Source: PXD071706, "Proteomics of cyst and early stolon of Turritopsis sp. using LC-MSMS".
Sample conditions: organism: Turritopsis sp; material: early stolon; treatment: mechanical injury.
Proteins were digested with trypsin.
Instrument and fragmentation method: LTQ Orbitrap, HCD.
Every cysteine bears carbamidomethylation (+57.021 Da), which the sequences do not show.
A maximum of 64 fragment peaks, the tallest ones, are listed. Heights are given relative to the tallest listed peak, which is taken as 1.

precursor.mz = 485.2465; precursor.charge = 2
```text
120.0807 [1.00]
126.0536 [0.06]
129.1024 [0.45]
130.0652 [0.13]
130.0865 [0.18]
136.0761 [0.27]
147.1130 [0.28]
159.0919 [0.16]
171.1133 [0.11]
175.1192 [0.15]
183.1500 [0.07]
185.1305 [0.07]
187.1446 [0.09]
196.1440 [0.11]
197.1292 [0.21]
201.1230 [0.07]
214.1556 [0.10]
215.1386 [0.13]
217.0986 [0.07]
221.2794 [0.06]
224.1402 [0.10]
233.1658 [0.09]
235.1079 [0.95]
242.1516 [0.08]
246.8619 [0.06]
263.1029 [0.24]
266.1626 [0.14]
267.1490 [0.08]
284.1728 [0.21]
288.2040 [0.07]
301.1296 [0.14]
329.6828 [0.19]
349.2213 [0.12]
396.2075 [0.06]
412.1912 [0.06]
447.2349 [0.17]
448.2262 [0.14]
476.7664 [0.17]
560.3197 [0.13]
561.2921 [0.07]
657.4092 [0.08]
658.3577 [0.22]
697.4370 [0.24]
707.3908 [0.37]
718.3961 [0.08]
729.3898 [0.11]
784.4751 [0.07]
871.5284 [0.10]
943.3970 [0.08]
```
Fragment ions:
147.1130,y1
284.1728,y2
447.2349,y3
560.3197,y4
707.3908,y5
263.1029,b2
412.1912,b6²⁺
129.1024,y1-H2O
130.0865,y1-NH3
266.1626,y2-H2O
267.1490,y2-NH3
235.1079,a2
301.1296,internal YH
120.0807,immonium F
136.0761,immonium Y
Sequence: DFFLYHK (95%)
PTMs: none | Elemental formula: C49H64N10O11 | Precursor mass error: +2.9 ppm | Intensity explained: 56% | Cleavages seen: 5 of 6